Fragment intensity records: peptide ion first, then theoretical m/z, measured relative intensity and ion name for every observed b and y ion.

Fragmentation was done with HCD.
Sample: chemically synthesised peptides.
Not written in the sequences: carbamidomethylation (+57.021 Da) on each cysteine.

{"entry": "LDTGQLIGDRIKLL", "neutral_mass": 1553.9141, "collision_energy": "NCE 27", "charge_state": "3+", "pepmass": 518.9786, "msms": [[132.102, 20, "y1"], [229.118, 349, "b2"], [245.186, 58, "y2"], [321.737, 9, "y5^2"], [330.166, 35, "b3"], [373.281, 24, "y3"], [387.187, 4, "b4"], [407.761, 59, "y7^2"], [464.303, 56, "y8^2"], [486.365, 3, "y4"], [515.246, 34, "b5"], [520.845, 114, "y9^2"], [535.285, 4, "b10^2"], [584.874, 80, "y10^2"], [613.385, 297, "y11^2"], [628.330, 28, "b6"], [655.875, 87, "b12^2"], [663.909, 999, "y12^2"], [712.417, 262, "b13^2"], [721.422, 651, "y13^2"], [757.493, 13, "y6"], [814.515, 154, "y7"], [927.599, 89, "y8"], [1040.683, 52, "y9"], [1069.564, 11, "b10"], [1168.741, 3, "y10"]]}

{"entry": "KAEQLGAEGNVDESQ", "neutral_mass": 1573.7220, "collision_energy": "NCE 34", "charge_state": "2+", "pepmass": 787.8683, "msms": [[147.076, 833, "y1"], [200.139, 46, "b2"], [234.108, 999, "y2"], [329.182, 78, "b3"], [349.695, 5, "b7^2"], [363.151, 28, "y3"], [414.217, 13, "b8^2"], [442.727, 13, "b9^2"], [457.241, 81, "b4"], [478.178, 35, "y4"], [499.749, 34, "b10^2"], [549.283, 55, "b11^2"], [570.325, 189, "b5"], [577.246, 20, "y5"], [606.796, 8, "b12^2"], [627.346, 71, "b6"], [698.383, 173, "b7"], [714.834, 6, "b14^2"], [827.426, 173, "b8"], [877.353, 6, "y8"], [884.447, 76, "b9"], [998.490, 229, "b10"], [1097.559, 111, "b11"], [1212.585, 105, "b12"], [1341.628, 37, "b13"], [1428.660, 10, "b14"]]}

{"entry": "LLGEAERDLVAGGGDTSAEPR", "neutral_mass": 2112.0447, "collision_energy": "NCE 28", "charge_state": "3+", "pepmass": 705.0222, "msms": [[175.119, 26, "y1"], [227.175, 447, "b2"], [272.172, 519, "y2"], [280.145, 6, "y5^2"], [284.197, 75, "b3"], [330.669, 29, "y6^2"], [401.214, 102, "y3"], [413.239, 47, "b4"], [416.693, 8, "y8^2"], [442.727, 153, "b8^2"], [445.204, 26, "y9^2"], [472.251, 203, "y4"], [473.715, 95, "y10^2"], [484.277, 24, "b5"], [499.269, 237, "b9^2"], [509.233, 168, "y11^2"], [548.803, 103, "b10^2"], [558.768, 27, "y12^2"], [559.283, 344, "y5"], [584.322, 33, "b11^2"], [612.833, 20, "b12^2"], [613.319, 25, "b6"], [641.344, 9, "b13^2"], [660.331, 323, "y6"], [669.854, 10, "b14^2"], [727.368, 13, "b15^2"], [750.874, 29, "y15^2"], [769.420, 14, "b7"], [775.358, 112, "y7"], [777.892, 15, "b16^2"], [815.395, 52, "y16^2"], [832.380, 173, "y8"], [850.914, 137, "y17^2"], [884.447, 137, "b8"], [889.401, 238, "y9"], [915.435, 50, "y18^2"], [943.946, 999, "y19^2"], [946.422, 560, "y10"], [997.531, 296, "b9"], [1000.488, 125, "y20^2"], [1017.460, 431, "y11"], [1096.600, 260, "b10"], [1116.528, 36, "y12"], [1167.637, 113, "b11"], [1224.658, 37, "b12"], [1281.680, 14, "b13"], [1338.701, 8, "b14"], [1344.639, 6, "y14"], [1453.728, 9, "b15"]]}

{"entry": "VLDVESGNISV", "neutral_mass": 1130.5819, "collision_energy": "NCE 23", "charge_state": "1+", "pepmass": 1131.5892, "msms": [[556.298, 96, "b5"], [576.299, 93, "y6"], [705.341, 94, "y7"], [814.394, 347, "b8"], [927.478, 999, "b9"], [1014.510, 177, "b10"]]}

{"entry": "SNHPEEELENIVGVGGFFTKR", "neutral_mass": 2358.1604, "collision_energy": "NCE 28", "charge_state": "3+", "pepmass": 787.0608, "msms": [[175.119, 105, "y1"], [339.141, 394, "b3"], [404.262, 36, "y3"], [406.724, 110, "y7^2"], [456.259, 57, "y8^2"], [484.769, 239, "y9^2"], [533.228, 93, "b9^2"], [534.303, 324, "y10^2"], [551.330, 30, "y4"], [590.249, 507, "b10^2"], [590.846, 55, "y11^2"], [646.791, 326, "b11^2"], [696.326, 70, "b12^2"], [698.398, 55, "y5"], [724.836, 60, "b13^2"], [755.420, 259, "y6"], [812.441, 643, "y7"], [823.322, 122, "b7"], [911.510, 140, "y8"], [936.406, 151, "b8"], [962.494, 41, "y17^2"], [968.531, 999, "y9"], [1011.021, 704, "y18^2"], [1065.448, 142, "b9"], [1067.600, 508, "y10"], [1179.491, 470, "b10"], [1292.575, 174, "b11"], [1391.644, 59, "b12"]]}

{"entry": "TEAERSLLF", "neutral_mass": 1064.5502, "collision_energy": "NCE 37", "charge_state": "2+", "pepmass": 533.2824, "msms": [[166.086, 455, "y1"], [231.098, 344, "b2"], [279.170, 118, "y2"], [294.143, 11, "b5^2"], [302.135, 29, "b3"], [337.659, 45, "b6^2"], [394.201, 4, "b7^2"], [431.177, 6, "b4"], [587.278, 81, "b5"], [635.388, 98, "y5"], [674.310, 307, "b6"], [764.430, 126, "y6"], [787.394, 516, "b7"], [835.467, 999, "y7"], [900.479, 175, "b8"], [964.510, 108, "y8"]]}

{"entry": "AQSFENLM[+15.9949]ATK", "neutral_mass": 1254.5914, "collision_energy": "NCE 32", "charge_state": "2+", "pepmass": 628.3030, "msms": [[147.113, 198, "y1"], [200.103, 999, "b2"], [248.160, 99, "y2"], [287.135, 260, "b3"], [319.198, 182, "y3"], [466.233, 266, "y4"], [485.239, 25, "y8^2"], [579.317, 124, "y5"], [592.784, 42, "y10^2"], [693.360, 274, "y6"], [822.403, 343, "y7"], [969.471, 296, "y8"], [1056.503, 884, "y9"]]}

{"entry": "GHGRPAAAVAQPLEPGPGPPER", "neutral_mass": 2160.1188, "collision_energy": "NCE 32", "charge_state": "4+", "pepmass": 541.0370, "msms": [[175.119, 48, "y1"], [195.088, 41, "b2"], [249.637, 63, "y4^2"], [278.148, 7, "y5^2"], [296.831, 9, "b10^3"], [304.162, 9, "y2"], [324.172, 10, "b7^2"], [326.674, 425, "y6^2"], [339.518, 61, "b11^3"], [355.185, 55, "y7^2"], [359.691, 125, "b8^2"], [371.869, 20, "b12^3"], [401.214, 31, "y3"], [403.711, 570, "y8^2"], [408.210, 14, "b4"], [409.225, 358, "b9^2"], [444.744, 495, "b10^2"], [498.267, 153, "y4"], [508.773, 999, "b11^2"], [555.289, 134, "y5"], [555.294, 134, "b18^3"], [557.299, 97, "b12^2"], [573.301, 13, "y11^2"], [576.300, 9, "b6"], [613.841, 56, "b13^2"], [647.337, 36, "b7"], [652.341, 199, "y6"], [656.353, 6, "y20^3"], [678.363, 53, "b14^2"], [709.363, 232, "y7"], [718.374, 112, "b8"], [806.416, 701, "y8"], [817.443, 97, "b9"], [877.465, 4, "y18^2"], [888.480, 150, "b10"], [935.458, 143, "y9"], [1016.538, 211, "b11"], [1048.542, 7, "y10"], [1145.595, 6, "y11"]]}

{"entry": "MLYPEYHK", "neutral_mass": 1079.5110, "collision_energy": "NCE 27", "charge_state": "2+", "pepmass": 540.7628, "msms": [[147.113, 29, "y1"], [245.132, 609, "b2"], [284.172, 100, "y2"], [337.169, 110, "y5^2"], [408.195, 89, "b3"], [418.701, 264, "y6^2"], [447.235, 98, "y3"], [475.243, 22, "y7^2"], [505.248, 2, "b4"], [576.278, 55, "y4"], [634.291, 2, "b5"], [673.330, 999, "y5"], [836.394, 666, "y6"], [934.413, 8, "b7"], [949.478, 145, "y7"]]}

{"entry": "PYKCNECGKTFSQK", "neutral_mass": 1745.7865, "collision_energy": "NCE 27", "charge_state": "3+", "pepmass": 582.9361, "msms": [[147.113, 128, "y1"], [261.123, 239, "b2"], [389.218, 100, "b3"], [478.237, 219, "y8^2"], [569.244, 93, "b9^2"], [610.320, 126, "y5"], [679.795, 397, "y11^2"], [736.818, 82, "b12^2"], [743.842, 999, "y12^2"], [792.334, 134, "b6"], [795.436, 95, "y7"], [800.848, 241, "b13^2"], [825.374, 565, "y13^2"]]}

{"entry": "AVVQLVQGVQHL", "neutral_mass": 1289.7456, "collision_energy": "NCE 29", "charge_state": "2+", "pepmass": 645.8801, "msms": [[132.102, 25, "y1"], [171.113, 732, "b2"], [269.161, 335, "y2"], [270.181, 284, "b3"], [390.722, 19, "y7^2"], [397.219, 177, "y3"], [398.240, 306, "b4"], [447.264, 13, "y8^2"], [496.288, 94, "y4"], [511.324, 352, "b5"], [553.309, 652, "y5"], [560.827, 118, "y10^2"], [580.333, 31, "b11^2"], [610.392, 113, "b6"], [681.368, 402, "y6"], [738.451, 24, "b7"], [780.436, 999, "y7"], [795.472, 32, "b8"], [893.520, 922, "y8"], [894.541, 264, "b9"], [1021.579, 361, "y9"], [1022.599, 125, "b10"], [1120.647, 236, "y10"]]}

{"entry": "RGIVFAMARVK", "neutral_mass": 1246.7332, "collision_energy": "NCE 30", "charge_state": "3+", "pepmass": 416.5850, "msms": [[147.113, 296, "y1"], [246.181, 29, "y2"], [302.684, 125, "y5^2"], [322.698, 18, "b6^2"], [327.214, 320, "b3"], [338.202, 70, "y6^2"], [402.282, 66, "y3"], [411.736, 64, "y7^2"], [426.282, 999, "b4"], [473.319, 490, "y4"], [501.787, 95, "b9^2"], [551.321, 22, "b10^2"], [573.351, 537, "b5"], [604.360, 669, "y5"], [644.388, 277, "b6"], [675.397, 602, "y6"], [822.465, 144, "y7"]]}

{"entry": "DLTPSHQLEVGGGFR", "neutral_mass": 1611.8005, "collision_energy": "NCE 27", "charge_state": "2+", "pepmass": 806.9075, "msms": [[175.119, 30, "y1"], [229.118, 128, "b2"], [330.166, 75, "b3"], [379.209, 11, "y3"], [436.230, 13, "y4"], [493.252, 128, "y5"], [550.286, 125, "y10^2"], [592.320, 63, "y6"], [593.802, 29, "y11^2"], [642.328, 999, "y12^2"], [651.310, 35, "b6"], [692.852, 292, "y13^2"], [721.363, 76, "y7"], [749.394, 117, "y14^2"], [779.368, 58, "b7"], [834.447, 128, "y8"], [892.452, 25, "b8"], [962.505, 115, "y9"], [1021.495, 47, "b9"], [1099.564, 48, "y10"], [1186.596, 42, "y11"], [1283.649, 247, "y12"], [1291.628, 11, "b13"]]}

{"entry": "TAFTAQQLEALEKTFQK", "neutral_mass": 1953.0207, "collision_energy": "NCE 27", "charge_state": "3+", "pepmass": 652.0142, "msms": [[147.113, 36, "y1"], [173.092, 430, "b2"], [275.171, 30, "y2"], [320.160, 104, "b3"], [421.208, 46, "b4"], [422.240, 25, "y3"], [447.258, 13, "y7^2"], [482.777, 28, "y8^2"], [492.245, 15, "b5"], [523.287, 45, "y4"], [547.298, 22, "y9^2"], [603.840, 35, "y10^2"], [620.304, 6, "b6"], [651.382, 58, "y5"], [667.869, 98, "y11^2"], [731.899, 186, "y12^2"], [748.362, 9, "b7"], [766.901, 4, "b14^2"], [767.417, 584, "y13^2"], [780.425, 63, "y6"], [817.941, 729, "y14^2"], [861.446, 5, "b8"], [891.475, 999, "y15^2"], [893.509, 48, "y7"], [926.994, 68, "y16^2"], [964.546, 76, "y8"], [990.489, 4, "b9"], [1093.589, 80, "y9"], [1206.673, 64, "y10"], [1334.731, 31, "y11"], [1462.790, 11, "y12"], [1533.827, 4, "y13"]]}